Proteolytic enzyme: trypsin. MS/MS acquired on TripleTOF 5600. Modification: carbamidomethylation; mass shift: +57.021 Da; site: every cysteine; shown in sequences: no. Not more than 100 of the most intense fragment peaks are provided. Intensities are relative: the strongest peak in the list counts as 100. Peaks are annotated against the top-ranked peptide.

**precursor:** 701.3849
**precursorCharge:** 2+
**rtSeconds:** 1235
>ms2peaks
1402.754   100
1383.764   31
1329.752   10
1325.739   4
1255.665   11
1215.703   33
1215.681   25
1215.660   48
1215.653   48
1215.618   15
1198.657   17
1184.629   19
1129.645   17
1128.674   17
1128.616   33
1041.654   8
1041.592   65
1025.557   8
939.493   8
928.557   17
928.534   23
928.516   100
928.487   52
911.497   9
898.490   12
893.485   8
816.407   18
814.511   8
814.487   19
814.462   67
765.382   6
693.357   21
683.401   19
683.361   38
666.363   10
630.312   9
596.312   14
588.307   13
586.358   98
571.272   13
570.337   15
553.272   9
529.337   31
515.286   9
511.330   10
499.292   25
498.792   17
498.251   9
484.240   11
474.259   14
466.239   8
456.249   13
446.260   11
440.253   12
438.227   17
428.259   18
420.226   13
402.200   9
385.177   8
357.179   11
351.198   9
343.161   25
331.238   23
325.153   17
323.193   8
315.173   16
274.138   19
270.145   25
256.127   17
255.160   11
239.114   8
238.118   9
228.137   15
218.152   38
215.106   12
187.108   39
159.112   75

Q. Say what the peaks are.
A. 218.152 -> y2, 331.238 -> y3, 529.337 -> y5, 586.358 -> y6, 351.198 -> y7^2, 814.462 -> y8, 928.516 -> y9, 1041.592 -> y10, 1128.616 -> y11, 1215.660 -> y12, 187.108 -> b2, 274.138 -> b3, 474.259 -> b5, 588.307 -> b6, 816.407 -> b8, 1184.629 -> b12, 1255.665 -> b13, 511.330 -> y5-H2O, 911.497 -> y9-NH3, 256.127 -> b3-H2O, 343.161 -> b4-H2O, 456.249 -> b5-H2O, 571.272 -> b6-NH3, 683.361 -> b7-H2O, 159.112 -> a2, 446.260 -> a5, 228.137 -> LN internal, 402.200 -> SSLN internal

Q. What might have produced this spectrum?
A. SVSSLNLDGPTLAK
Confidence: 99%
Other candidates: nothing close

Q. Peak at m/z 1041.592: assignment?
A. The ion observed at m/z 1041.592 is y10. It represents the last 10 residues (LNLDGPTLAK), charge 1+.

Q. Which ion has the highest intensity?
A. m/z 928.516 is due to y9, that is, the last 9 residues (NLDGPTLAK), charge 1+.